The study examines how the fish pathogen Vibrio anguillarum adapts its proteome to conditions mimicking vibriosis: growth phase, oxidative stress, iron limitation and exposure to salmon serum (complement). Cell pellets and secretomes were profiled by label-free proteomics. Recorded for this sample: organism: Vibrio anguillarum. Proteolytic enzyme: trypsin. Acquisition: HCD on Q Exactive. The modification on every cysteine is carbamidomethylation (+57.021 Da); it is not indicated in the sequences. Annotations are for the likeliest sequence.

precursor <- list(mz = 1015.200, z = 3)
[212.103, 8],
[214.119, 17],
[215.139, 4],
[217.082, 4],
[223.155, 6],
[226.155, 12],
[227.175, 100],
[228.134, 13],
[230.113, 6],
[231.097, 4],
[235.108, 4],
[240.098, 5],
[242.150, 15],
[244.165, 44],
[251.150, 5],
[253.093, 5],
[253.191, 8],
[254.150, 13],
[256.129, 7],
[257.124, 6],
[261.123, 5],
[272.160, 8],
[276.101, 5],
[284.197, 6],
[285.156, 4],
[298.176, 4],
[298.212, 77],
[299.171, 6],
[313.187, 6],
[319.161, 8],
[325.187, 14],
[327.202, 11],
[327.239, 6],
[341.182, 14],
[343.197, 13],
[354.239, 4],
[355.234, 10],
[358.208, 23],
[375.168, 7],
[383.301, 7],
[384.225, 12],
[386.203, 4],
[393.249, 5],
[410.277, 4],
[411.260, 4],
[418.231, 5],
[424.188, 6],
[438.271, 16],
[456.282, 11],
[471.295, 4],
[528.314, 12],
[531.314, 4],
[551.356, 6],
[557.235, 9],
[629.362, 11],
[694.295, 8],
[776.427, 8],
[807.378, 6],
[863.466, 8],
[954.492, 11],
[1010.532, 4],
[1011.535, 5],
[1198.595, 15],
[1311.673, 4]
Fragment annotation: 244.165 [y_2] | 358.208 [y_3] | 471.295 [y_4] | 528.314 [y_5] | 629.362 [y_6] | 776.427 [y_7] | 863.466 [y_8] | 1010.532 [y_9] | 1198.595 [y_11] | 1311.673 [y_12] | 227.175 [b_2] | 298.212 [b_3] | 226.155 [y_2-H2O] | 341.182 [y_3-NH3] | 551.356 [b_6-H2O] | 212.103 [internal NP] | 215.139 [internal IT] | 223.155 [internal HI-CO] | 228.134 [internal LN] | 230.113 [internal TQ] | 235.108 [internal FS] | 242.150 [internal QI] | 251.150 [internal HI] | 253.093 [internal DH] | 254.150 [internal LGT-H2O] | 256.129 [internal GTP] | 257.124 [internal QQ] | 272.160 [internal LGT] | 285.156 [internal GLN] | 299.171 [internal QIG] | 325.187 [internal LNP] | 343.197 [internal ITQ] | 355.234 [internal IALG] | 386.203 [internal TGLN] | 557.235 [internal PGTWD] | 694.295 [internal PGTWDH] | 1011.535 [y_9 M+1]
Candidate: LIALGTPGTWDHITQQIGMFSFTGLNPK - fairly confident, 90%
Theoretical neutral mass: 3042.5637 Da | Intensity explained: 73% | Bond coverage: 12 of 27 | Neutral mass: 3042.578 Da | Residues the ladder does not order: L4-Q16, G18-M19, P27-K28